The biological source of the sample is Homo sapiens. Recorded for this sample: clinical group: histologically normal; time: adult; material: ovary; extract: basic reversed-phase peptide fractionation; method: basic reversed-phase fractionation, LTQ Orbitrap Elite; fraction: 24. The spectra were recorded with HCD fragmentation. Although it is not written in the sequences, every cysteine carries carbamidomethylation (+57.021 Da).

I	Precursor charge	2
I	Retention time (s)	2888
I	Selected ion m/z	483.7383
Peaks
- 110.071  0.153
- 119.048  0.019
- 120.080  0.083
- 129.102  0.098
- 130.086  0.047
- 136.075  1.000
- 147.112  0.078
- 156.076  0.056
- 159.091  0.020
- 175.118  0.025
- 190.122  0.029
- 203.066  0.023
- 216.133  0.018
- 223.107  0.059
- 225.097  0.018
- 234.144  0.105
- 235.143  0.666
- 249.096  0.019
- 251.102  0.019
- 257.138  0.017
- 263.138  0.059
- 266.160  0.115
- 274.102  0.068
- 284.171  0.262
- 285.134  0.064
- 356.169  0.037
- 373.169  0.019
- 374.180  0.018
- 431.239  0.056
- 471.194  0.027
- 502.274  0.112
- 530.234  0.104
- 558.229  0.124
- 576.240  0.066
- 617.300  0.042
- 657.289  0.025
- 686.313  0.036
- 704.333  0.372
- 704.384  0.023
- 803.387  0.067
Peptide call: YVSDAFHK [99%]
Modifications: none; Molecular formula: C45H63N11O13; From protein: Antithrombin-III (SERPINC1, P01008); Position in protein: 395-402; Protein's organism: Homo sapiens; Neutral mass: 965.462 Da
Ions assigned:
  147.112 y1
  284.171 y2
  431.239 y3
  502.274 y4
  617.300 y5
  704.333 y6
  263.138 b2
  129.102 y1-H2O
  130.086 y1-NH3
  266.160 y2-H2O
  235.143 a2
  203.066 internal SD
  257.138 internal FH-CO
  274.102 internal SDA
  285.134 internal FH
  356.169 internal AFH
  373.169 internal VSDA
  471.194 internal DAFH
  110.071 H immonium
  120.080 F immonium
  136.075 Y immonium